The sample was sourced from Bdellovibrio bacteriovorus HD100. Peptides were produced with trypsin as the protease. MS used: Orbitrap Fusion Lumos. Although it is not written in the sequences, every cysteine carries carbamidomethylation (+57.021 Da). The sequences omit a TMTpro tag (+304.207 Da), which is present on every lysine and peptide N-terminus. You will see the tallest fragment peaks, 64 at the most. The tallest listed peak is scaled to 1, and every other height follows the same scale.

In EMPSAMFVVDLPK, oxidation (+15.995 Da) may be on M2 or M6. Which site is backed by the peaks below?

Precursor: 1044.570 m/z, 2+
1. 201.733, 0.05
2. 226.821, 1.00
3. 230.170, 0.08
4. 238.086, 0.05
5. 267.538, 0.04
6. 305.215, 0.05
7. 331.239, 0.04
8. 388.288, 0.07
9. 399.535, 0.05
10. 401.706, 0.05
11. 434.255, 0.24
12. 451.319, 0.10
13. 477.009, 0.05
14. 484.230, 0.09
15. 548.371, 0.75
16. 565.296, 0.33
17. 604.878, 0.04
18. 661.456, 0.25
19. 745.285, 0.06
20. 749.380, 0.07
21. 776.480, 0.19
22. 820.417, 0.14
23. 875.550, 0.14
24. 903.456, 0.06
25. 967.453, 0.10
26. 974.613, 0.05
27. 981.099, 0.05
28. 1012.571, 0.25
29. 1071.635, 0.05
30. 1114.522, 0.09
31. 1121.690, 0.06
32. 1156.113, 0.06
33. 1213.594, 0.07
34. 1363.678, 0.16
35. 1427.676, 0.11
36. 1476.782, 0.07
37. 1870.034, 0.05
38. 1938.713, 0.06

The site is M6, that is, EMPSAM[+15.9949]FVVDLPK. The site that agrees with b2+ at 565.296, b4+ at 749.380 and b5+ at 820.417 is M6 and not M2.

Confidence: 99%
What each peak is: 548.371 y2+, 565.296 b2+, 1012.571 prec-CH4SO++, 661.456 y3+, 434.255 b1+, 776.480 y4+, 1363.678 b10-CH4SO+, 875.550 y5+, 820.417 b5+, 1427.676 b10+, 967.453 b6+, 451.319 y1+, 1114.522 b7+, 749.380 b4+, 1213.594 b8+, 1121.690 y7+, 903.456 b6-CH4SO+, 974.613 y6+, 305.215 whole tag